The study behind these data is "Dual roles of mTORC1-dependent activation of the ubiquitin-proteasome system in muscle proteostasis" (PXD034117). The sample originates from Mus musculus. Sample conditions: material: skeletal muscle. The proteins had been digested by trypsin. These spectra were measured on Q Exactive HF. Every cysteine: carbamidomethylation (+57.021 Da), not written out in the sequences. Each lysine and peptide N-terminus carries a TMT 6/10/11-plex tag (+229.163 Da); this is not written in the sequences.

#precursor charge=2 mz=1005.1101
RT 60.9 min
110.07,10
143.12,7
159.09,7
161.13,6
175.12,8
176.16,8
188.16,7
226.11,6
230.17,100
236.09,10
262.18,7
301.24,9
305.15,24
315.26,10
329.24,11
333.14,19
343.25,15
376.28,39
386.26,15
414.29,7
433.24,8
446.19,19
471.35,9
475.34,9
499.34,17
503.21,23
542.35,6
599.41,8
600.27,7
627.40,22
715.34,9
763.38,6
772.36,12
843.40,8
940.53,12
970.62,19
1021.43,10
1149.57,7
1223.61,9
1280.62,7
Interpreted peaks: cleaved tag = 230.17 | a1 = 301.24 | b1 = 329.24 | y1 = 376.28 | b2 = 386.26 | a3 = 471.35 | y2 = 475.34 | b3 = 499.34 | a4 = 599.41 | b4 = 627.40 | b7 = 940.53 | y7 = 970.62
Candidates, best first:
* VGLQPSEVPPTTVVK, probability 99%
Modifications: only the fixed ones; Calculated monoisotopic mass: 2008.1974 Da; Error: +4.1 ppm; Measured neutral mass: 2008.206 Da